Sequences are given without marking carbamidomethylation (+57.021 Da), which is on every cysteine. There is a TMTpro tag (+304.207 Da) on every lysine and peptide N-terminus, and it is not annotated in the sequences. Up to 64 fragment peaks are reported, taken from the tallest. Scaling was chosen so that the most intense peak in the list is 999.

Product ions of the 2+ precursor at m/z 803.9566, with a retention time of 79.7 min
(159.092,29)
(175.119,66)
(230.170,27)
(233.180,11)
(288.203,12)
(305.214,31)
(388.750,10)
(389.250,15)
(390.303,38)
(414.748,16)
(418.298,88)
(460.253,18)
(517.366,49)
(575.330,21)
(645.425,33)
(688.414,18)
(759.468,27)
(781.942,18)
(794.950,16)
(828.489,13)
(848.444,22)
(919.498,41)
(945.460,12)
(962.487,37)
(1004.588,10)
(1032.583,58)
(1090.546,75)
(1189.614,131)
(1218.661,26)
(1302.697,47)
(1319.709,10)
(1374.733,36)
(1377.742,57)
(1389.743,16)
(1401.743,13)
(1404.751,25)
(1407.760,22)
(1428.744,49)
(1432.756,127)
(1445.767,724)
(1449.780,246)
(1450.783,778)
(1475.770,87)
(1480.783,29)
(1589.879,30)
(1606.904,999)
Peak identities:
175.119,y1
288.203,y2
389.250,y3
575.330,y4
688.414,y5
848.444,y6
962.487,y7
1090.546,y8
1189.614,y9
418.298,b1
517.366,b2
645.425,b3
759.468,b4
919.498,b5
1032.583,b6
1218.661,b7
1319.709,b8
945.460,y7-NH3
390.303,a1
1004.588,a6
794.950,parent-H2O^2+
1606.904,parent
159.092,immonium W
305.214,whole tag
Suggested sequence: LVQNCLWTLR (confidence 99%)
Modified residues: only the fixed ones; Elemental formula: C66[13C]7H120N18[15N]2O18S; Precursor mass error: +0.0 ppm; Share of listed intensity explained: 44%; Backbone bonds with an ion: 9 of 9; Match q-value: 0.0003; Precursor neutral mass: 1605.899 Da; Residues the ladder does not order: none

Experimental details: The biological source of the sample is Rattus norvegicus. Recorded for this sample: material: hippocampus; time: young adult (8 weeks old at start); tmt mix: ethanol gavage and water gavage rats; fraction: 19. For digestion, trypsin was used. Spectrometer: Q Exactive HF.